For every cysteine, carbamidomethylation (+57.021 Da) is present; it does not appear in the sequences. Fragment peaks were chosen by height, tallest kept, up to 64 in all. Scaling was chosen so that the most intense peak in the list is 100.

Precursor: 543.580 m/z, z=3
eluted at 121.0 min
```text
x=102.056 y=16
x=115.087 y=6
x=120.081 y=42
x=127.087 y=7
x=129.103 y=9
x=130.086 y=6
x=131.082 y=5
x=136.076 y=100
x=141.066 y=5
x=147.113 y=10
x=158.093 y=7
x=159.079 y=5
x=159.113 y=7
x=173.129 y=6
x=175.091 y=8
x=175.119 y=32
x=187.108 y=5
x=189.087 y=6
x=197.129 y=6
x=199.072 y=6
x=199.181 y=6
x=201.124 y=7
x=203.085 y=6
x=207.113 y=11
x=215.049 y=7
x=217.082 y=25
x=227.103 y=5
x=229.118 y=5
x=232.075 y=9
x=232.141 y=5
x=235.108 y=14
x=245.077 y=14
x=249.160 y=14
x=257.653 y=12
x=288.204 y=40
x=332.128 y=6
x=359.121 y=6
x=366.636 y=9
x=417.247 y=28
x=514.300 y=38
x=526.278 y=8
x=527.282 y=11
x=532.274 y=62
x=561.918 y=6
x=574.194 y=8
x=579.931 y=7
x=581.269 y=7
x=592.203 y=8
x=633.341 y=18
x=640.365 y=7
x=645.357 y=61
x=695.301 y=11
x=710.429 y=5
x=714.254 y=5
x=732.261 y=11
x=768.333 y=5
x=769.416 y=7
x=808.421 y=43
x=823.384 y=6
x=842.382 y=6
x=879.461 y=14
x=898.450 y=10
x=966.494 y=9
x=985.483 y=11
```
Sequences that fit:
1) ACGSSEASAYLDELR (0.99)
Chemical formula: C66H105N19O27S; Explained intensity: 59%; Measured neutral mass: 1627.718 Da
Matched peaks: imm Y at 136.08, y4 at 532.27, y5 at 645.36, y6 at 808.42, y2 at 288.20, y1 at 175.12, y3 at 417.25, int. SE at 217.08, imm E at 102.06, int. DE at 245.08, y7 at 879.46, int. AY at 235.11, int. AY-CO at 207.11, b8-H2O at 732.26, y8 at 966.49, b2 at 232.08, b6 at 592.20, b6-H2O at 574.19, y1-NH3 at 158.09, int. LD-CO at 201.12, int. SE-CO at 189.09, int. SE-H2O at 199.07, int. LD at 229.12

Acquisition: Organism(s): Homo sapiens. Sample conditions: material: colorectal tissue, microdissected cells (FFPE); clinical group: adenoma. Proteins were proteolysed with trypsin. Precursors were fragmented using HCD.